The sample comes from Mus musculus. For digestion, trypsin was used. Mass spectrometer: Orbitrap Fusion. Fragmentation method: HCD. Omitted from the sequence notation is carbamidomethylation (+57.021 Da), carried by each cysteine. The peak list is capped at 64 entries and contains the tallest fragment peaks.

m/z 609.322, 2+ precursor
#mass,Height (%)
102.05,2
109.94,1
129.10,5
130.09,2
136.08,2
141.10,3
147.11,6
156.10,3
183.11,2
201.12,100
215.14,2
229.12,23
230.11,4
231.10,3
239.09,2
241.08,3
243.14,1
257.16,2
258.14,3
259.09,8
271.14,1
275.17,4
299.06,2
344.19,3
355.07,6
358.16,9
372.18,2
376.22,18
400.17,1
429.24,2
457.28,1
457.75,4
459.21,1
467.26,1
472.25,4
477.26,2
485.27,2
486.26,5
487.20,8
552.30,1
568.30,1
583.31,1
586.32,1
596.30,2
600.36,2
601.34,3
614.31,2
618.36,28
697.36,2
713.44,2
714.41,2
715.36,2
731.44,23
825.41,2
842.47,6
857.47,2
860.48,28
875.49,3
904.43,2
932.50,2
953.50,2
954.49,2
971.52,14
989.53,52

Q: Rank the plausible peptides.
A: DIEEIK(+114.04)TQK (near certain, 99%)

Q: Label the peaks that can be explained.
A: 201.12 is a2 | 989.53 is y7 | 860.48 is y6 | 618.36 is y4 | 229.12 is b2 | 731.44 is y5 | 376.22 is y3 | 971.52 is y7-H2O | 358.16 is b3 | 259.09 is internal EE | 487.20 is b4 | 147.11 is y1 | 842.47 is y6-H2O | 129.10 is y1-H2O | 486.26 is y7-H2O(2+) | 472.25 is internal K(+114.04)TQ | 230.11 is internal TQ | 275.17 is y2 | 258.14 is y2-NH3 | 241.08 is internal EE-H2O | 231.10 is internal EE-CO | 601.34 is y4-NH3 | 344.19 is internal K(+114.04)T | 485.27 is internal EIK(+114.04) | 215.14 is internal IE-CO | 372.18 is internal IEE | 257.16 is y2-H2O | 130.09 is y1-NH3 | 614.31 is internal EEIK(+114.04) | 102.05 is imm(E) | 714.41 is y5-NH3 | 457.28 is internal IK(+114.04)T | 467.26 is internal EIK(+114.04)-H2O | 459.21 is a4 | 243.14 is internal IE